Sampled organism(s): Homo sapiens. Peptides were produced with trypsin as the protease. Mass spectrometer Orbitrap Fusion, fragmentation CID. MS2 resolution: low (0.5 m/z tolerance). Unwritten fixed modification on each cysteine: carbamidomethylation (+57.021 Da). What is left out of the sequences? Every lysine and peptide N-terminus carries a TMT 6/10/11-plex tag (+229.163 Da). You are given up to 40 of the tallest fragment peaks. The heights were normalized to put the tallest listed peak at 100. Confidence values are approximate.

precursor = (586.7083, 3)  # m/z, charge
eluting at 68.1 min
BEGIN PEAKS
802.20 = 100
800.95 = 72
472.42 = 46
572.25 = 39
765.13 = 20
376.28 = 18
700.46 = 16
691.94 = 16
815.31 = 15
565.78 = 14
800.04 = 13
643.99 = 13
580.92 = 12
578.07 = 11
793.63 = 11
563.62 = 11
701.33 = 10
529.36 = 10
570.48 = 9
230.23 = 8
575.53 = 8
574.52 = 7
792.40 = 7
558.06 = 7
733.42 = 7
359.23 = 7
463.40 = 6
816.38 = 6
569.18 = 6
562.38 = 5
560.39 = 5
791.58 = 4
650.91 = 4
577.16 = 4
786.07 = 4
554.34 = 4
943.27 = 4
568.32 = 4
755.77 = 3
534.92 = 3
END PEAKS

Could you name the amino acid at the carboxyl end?
Lysine [K].

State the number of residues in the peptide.
Residue count: 9.

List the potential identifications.
ELTQNPLKK
Probability correct: 0.99

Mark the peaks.
376.28 = y1 | 472.42 = y4^2 | 529.36 = y5^2 | 580.92 = precursor-H2O^3 | 643.99 = y7^2 | 700.46 = y8^2 | 733.42 = y2 | 815.31 = b5 | 816.38 = b5+i